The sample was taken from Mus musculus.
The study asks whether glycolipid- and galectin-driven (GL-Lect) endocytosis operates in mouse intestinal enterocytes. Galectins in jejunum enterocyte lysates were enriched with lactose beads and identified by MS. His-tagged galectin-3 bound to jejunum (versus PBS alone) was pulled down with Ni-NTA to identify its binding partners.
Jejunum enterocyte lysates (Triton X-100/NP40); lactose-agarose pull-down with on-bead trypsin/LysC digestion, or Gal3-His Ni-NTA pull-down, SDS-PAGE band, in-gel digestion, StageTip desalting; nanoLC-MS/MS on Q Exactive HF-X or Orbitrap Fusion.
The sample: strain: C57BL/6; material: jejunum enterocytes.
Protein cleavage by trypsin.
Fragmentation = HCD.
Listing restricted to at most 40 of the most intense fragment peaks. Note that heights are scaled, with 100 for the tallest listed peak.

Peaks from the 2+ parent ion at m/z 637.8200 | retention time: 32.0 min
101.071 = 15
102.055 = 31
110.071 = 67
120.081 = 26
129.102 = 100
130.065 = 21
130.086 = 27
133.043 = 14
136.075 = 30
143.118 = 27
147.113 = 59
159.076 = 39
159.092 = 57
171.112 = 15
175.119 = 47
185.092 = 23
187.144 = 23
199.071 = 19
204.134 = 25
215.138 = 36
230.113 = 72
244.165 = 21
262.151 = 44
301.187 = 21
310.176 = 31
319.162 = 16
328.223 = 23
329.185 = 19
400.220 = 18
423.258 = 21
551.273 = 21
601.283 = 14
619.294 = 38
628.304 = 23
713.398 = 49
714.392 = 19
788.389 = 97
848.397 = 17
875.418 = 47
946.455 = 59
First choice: SAAVASPGGSIDSR, probability 0.99
Modified residues: none; Molecular formula: C51H87N17O21; Precursor mass error: -0.6 ppm; Protein match: Filamin-A (Flna, Q8BTM8); Residues: 11-24; Termini: one end was not made by the enzyme
Ions assigned: 788.389 y8 | 230.113 b3 | 946.455 y10 | 175.119 y1 | 875.418 y9 | 262.151 y2 | 159.076 b2 | 301.187 a4 | 329.185 b4 | 400.220 b5